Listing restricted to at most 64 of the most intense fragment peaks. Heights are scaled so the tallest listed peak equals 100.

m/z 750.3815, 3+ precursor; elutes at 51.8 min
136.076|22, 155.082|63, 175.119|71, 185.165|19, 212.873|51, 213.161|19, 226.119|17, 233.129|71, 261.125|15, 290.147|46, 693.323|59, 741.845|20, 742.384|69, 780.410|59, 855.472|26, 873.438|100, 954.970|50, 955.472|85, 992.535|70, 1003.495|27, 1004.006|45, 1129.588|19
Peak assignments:
* 175.119 = y(1) +R
* 742.384 = y(6)
* 855.472 = y(7) +I
* 992.535 = y(8) +H
* 1129.588 = y(9) +H
* 780.410 = y(13)++
* 873.438 = y(15)++ +GE
* 954.970 = y(16)++ +Y
* 1003.495 = y(17)++ +P
* 155.082 = b(2)-H2O
* 226.119 = b(3)-H2O
* 233.129 = internal PY-CO
* 261.125 = internal PY
* 136.076 = Y immonium
* 955.472 = y(16)++ iso1
* 1004.006 = y(17)++ iso1
Matches:
1. ATAPYGEGPLYHHIGLYAYR (prob. 90%)
PTMs: none
Elemental formula: C106H149N27O28
Precursor error: +7.2 ppm
Intensity explained: 79%
Bonds covered: 9 of 19
Protein's organism: Brucella abortus
Precursor neutral mass: 2248.123 Da
Order not shown by the fragments: A1-A3, G6-E7, G8-Y11, G15-Y19

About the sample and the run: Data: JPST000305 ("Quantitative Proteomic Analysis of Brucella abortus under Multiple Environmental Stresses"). The material is from Brucella abortus. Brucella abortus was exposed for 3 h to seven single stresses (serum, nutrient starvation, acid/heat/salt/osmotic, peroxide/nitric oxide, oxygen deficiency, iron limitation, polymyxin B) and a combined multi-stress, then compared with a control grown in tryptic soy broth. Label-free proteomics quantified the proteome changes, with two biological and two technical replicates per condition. The sample: strain: 104-M; material: cells. Digestion protease: trypsin. MS instrument: Q Exactive.